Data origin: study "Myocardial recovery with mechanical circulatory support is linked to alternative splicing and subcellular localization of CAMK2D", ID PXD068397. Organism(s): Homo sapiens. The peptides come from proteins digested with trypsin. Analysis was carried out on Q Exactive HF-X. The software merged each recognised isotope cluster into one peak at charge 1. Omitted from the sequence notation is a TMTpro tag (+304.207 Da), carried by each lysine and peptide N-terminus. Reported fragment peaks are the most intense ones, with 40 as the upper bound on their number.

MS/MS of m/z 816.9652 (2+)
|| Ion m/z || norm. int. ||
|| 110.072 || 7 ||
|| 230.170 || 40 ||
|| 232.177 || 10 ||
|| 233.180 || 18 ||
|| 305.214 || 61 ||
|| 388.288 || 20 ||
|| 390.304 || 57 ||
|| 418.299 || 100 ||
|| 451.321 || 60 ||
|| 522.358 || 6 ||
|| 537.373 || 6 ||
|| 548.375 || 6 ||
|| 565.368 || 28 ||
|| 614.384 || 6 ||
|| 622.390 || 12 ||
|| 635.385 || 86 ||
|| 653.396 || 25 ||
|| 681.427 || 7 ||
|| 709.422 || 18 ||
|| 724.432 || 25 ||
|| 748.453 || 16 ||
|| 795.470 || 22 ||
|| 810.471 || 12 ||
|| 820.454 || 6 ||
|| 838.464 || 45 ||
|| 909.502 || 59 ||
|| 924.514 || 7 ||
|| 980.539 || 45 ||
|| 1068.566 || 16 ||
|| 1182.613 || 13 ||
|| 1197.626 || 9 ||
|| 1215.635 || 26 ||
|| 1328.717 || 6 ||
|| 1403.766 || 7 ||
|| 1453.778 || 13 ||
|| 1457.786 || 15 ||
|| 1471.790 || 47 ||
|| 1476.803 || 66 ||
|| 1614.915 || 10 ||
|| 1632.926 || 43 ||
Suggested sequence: IFGSEAAW(ox)K [strong]
Molecular formula: C64[13C]14H119N13[15N]4O20
Mass error: -0.6 ppm
Intensity explained: 73%
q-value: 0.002
Source protein: Very long-chain specific acyl-CoA dehydrogenase, mitochondrial (ACADVL, P49748)
Position in protein: 420-428
Organism: Homo sapiens
Observed mass: 1631.916 Da
Marked peaks:
  418.30 b_1
  635.39 y_2-H2O
  305.21 intact tag
  451.32 y_1
  909.50 b_6
  390.30 a_1
  838.46 b_5
  980.54 b_7
  1632.93 p
  565.37 b_2
  1215.64 y_8
  724.43 y_3
  653.40 y_2
  795.47 y_4
  709.42 b_4
  1068.57 y_7
  1182.61 b_8
  622.39 b_3
  810.47 a_5
  1197.63 y_8-H2O
  681.43 a_4
  924.51 y_5
  820.45 b_5-H2O
  537.37 a_2